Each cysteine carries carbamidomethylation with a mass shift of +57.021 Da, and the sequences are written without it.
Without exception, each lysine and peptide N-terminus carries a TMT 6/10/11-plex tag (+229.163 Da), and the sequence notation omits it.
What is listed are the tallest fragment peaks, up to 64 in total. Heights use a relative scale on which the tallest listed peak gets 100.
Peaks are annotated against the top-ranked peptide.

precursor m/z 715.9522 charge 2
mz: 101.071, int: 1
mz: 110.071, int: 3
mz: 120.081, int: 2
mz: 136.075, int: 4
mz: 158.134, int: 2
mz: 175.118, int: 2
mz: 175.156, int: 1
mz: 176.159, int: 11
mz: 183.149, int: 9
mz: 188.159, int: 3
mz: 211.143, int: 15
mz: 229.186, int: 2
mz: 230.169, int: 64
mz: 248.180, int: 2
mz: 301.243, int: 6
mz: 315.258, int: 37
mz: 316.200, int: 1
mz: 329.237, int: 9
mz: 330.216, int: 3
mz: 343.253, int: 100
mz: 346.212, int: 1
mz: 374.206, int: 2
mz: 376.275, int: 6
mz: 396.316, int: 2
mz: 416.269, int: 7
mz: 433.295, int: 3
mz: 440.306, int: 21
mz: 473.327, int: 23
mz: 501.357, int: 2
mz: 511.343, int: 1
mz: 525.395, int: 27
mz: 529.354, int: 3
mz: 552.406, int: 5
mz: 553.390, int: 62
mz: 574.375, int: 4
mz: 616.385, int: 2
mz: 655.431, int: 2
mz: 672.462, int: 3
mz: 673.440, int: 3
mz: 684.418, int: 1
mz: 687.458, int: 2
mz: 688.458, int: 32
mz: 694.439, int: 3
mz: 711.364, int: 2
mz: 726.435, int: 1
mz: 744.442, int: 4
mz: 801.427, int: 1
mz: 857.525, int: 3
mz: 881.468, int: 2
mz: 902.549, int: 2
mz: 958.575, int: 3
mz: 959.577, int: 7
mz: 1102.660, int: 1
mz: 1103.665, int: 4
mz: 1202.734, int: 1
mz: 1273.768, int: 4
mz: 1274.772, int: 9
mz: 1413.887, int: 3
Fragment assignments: 376.275 -> y1 +K, 473.327 -> y2 +P, 574.375 -> y3 +T, 687.458 -> y4 +L, 902.549 -> y6 +SQ, 1102.660 -> y8 +SI, 329.237 -> b1 +V, 416.269 -> b2 +S, 529.354 -> b3 +I, 616.385 -> b4 +S, 744.442 -> b5 +Q, 857.525 -> b6 +L, 958.575 -> b7 +T, 511.343 -> b3-H2O, 726.435 -> b5-H2O, 301.243 -> a1, 501.357 -> a3, 101.071 -> imm Q, 230.169 -> intact tag
Shortlist:
1. VSISQLTPK - 0.90
Theoretical neutral mass: 1429.8910 Da; Bonds covered: 8 of 8; Precursor neutral mass: 1429.890 Da; Order not shown by the fragments: none

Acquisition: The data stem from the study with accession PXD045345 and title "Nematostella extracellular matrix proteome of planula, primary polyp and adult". The sample was taken from Nematostella vectensis. Digestion was done with trypsin. The measurements were made on Q Exactive.